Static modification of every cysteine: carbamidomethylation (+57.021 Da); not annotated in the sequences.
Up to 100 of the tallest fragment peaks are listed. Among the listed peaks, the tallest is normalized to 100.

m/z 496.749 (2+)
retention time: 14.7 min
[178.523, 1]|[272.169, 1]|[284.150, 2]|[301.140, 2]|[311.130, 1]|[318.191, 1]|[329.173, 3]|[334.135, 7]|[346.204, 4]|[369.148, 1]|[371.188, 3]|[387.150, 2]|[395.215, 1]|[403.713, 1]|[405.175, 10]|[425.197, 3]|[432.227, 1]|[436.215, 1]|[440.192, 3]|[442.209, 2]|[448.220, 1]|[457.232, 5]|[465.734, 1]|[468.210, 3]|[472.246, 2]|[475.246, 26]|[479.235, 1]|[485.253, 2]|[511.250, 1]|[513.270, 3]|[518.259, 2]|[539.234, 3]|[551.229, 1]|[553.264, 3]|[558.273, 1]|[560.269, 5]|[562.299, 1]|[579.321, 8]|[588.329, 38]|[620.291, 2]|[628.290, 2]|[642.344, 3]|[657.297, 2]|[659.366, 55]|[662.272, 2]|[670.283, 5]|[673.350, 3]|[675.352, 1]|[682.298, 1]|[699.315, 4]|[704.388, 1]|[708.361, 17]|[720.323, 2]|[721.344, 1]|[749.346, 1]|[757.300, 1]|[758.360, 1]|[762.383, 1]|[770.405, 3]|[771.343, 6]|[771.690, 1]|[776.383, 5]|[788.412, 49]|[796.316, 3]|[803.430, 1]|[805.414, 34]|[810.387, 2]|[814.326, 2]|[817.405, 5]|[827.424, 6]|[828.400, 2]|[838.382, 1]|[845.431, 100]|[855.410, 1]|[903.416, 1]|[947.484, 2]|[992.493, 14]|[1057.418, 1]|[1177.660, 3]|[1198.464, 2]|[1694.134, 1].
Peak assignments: 346.204 y3 +QAK | 475.246 y4 +E | 588.329 y5 +I | 659.366 y6 +A | 788.412 y7 +E | 845.431 y8 +G | 334.135 b3 +FGE | 405.175 b4 +A | 518.259 b5 +I | 329.173 y3-NH3 | 457.232 y4-H2O | 642.344 y6-NH3 | 770.405 y7-H2O | 827.424 y8-H2O | 828.400 y8-NH3 | 992.493 precursor | 371.188 int(IEQ)
Possible sequences:
#1 FGEAIEQAK (near certain)
Mods: none
Molecular formula: C44H69N11O15
Theoretical neutral mass: 991.4975 Da
Intensity explained: 64%
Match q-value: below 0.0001
Source protein: Uncharacterized protein (PDIGIT_LOCUS12783, A0A9W4XT26)
Position in protein: 223-231
Precursor neutral mass: 991.483 Da

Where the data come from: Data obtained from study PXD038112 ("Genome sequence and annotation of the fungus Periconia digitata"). The sample was sourced from Periconia digitata. Sample conditions: strain: Y3 (CNCM I-4278); material: mycelium. Protein cleavage by trypsin. Spectra from timsTOF Pro.